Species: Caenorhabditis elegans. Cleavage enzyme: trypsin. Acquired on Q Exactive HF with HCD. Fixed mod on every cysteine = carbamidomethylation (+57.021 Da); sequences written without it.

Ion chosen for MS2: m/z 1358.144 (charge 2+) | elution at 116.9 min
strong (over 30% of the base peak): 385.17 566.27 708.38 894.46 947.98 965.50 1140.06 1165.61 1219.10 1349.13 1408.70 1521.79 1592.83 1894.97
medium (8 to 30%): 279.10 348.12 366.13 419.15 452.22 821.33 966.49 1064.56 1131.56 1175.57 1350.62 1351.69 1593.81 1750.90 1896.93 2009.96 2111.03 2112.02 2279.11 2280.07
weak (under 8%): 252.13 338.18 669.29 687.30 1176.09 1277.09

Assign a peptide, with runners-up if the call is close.
YDSAPATDGSGTALGWTVAWK[Methyl]NNYR
Probability correct: 0.90

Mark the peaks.
y17^2+ 947.98, y21^2+ 1140.06, y11 1408.70, y23^2+ 1219.10, y17 1894.97, y7 965.50, y9 1165.61, int(PATD) 385.17, y5 708.38, y4 566.27, p-18^2+ 1349.13, y6 894.46, y12 1521.79, y13 1592.83, y21 2279.11, y15 1750.90, y10 1351.69, y18 2009.96, b3-18 348.12, y8 1064.56, y3 452.22, y19 isotope 2112.02, b3 366.13, y21-17^2+ 1131.56, b4-18 419.15, b8 821.33, b2 279.10, y19 2111.03, y22^2+ 1175.57, y2 338.18

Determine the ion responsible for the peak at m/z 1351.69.
mz=1351.69; ion=y10; description=the last 10 residues (WTVAWKNNYR), charge 1+

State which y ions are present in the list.
y2, y3, y4, y5, y6, y7, y8, y9, y10, y11, y12, y13, y15, y17, y18, y19, y21, y22 and y23.

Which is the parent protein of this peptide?
Streptavidin (P22629, Streptomyces avidinii), residues 84 to 108.

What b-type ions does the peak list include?
b2, b3 and b8.